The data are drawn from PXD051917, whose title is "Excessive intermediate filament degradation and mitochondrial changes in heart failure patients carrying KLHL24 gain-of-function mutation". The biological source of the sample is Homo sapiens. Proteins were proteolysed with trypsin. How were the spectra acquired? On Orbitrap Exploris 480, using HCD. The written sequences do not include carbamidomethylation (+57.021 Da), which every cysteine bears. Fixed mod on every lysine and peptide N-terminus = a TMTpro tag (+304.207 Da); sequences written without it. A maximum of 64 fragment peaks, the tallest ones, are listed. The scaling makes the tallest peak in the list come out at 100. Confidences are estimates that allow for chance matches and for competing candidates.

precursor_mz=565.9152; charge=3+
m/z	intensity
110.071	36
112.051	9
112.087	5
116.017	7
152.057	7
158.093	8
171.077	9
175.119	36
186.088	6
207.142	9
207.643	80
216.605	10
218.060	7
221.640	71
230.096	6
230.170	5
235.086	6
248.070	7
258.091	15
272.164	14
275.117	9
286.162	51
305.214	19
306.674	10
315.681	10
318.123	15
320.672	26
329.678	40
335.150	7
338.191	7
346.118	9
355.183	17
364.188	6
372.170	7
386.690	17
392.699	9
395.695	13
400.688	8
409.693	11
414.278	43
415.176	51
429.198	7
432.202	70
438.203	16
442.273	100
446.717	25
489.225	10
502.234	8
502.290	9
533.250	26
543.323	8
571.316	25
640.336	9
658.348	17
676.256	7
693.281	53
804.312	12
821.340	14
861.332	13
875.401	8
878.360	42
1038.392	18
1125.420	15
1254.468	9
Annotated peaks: y1 at 175.119 | y2 at 335.150 | y3 at 432.202 | y3²⁺ at 216.605 | y4 at 533.250 | y5 at 693.281 | y6 at 821.340 | y7 at 878.360 | y8 at 1038.392 | y9 at 1125.420 | y10 at 1254.468 | b1 at 442.273 | b1²⁺ at 221.640 | b2 at 571.316 | b2²⁺ at 286.162 | b3 at 658.348 | b3²⁺ at 329.678 | b4²⁺ at 409.693 | b5 at 875.401 | b5²⁺ at 438.203 | b6²⁺ at 502.234 | y1-NH3 at 158.093 | y2-NH3 at 318.123 | y3-NH3 at 415.176 | y5-NH3 at 676.256 | y6-NH3 at 804.312 | y7-NH3 at 861.332 | b3-H2O at 640.336 | b3-H2O²⁺ at 320.672 | b4-H2O²⁺ at 400.688 | b5-H2O²⁺ at 429.198 | a1 at 414.278 | a2 at 543.323 | internal GQ at 186.088 | internal CG at 218.060 | internal PC-CO at 230.096 | internal SC at 248.070 | internal PC at 258.091 | internal CGQ at 346.118 | immonium H at 110.071 | immonium R-NH3 at 112.087 | whole tag at 305.214
Putative IDs:
1. HESCGQCTPCR (prob. 0.99)
Mods: only the fixed ones
Theoretical neutral mass: 1694.7248 Da
Cleavages seen: 10 of 10
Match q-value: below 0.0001
Protein: NADH dehydrogenase [ubiquinone] flavoprotein 1, mitochondrial (NDUFV1, P49821)
Residues: 376-386
Stretches of unproven order: none